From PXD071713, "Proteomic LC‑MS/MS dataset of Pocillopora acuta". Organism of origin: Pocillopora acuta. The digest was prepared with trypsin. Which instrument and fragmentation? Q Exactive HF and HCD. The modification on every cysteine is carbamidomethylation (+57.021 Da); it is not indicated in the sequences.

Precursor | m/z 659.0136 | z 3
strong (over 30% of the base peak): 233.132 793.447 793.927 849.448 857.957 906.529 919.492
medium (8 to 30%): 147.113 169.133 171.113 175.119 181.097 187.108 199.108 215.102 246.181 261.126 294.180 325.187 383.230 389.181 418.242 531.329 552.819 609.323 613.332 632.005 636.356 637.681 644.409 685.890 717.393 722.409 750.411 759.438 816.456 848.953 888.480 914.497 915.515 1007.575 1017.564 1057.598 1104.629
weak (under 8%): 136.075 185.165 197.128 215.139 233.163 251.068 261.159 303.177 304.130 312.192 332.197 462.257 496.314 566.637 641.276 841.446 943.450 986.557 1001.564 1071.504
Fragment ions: {"175.119": "y1 +R", "418.242": "y4 +AAT", "531.329": "y5 +L", "644.409": "y6 +L", "759.438": "y7 +D", "888.480": "y8 +E", "1001.564": "y9 +L", "636.356": "y11++ +NR", "685.890": "y12++ +V", "750.411": "y13++ +E", "793.927": "y14++ +S", "857.957": "y15++ +Q", "914.497": "y16++ +L", "261.126": "b2 +M(ox)L", "389.181": "b3 +Q", "848.953": "y15-H2O++", "849.448": "y15-NH3++", "197.128": "b2-CH4SO", "325.187": "b3-CH4SO", "233.132": "a2", "637.681": "precursor-CH4SO+++"}
Sequence: M(ox)LQSEVNRLEDLLAATR - 0.99
Elemental formula: C82H143N25O29S; Monoisotopic mass: 1974.0204 Da; Share of listed intensity explained: 48%; Protein: Rootletin-like coiled-coil domain-containing protein (pdam_00009995, A0A3M6V0K0); Order not fixed by the main ion series: N7-R8, A14-T16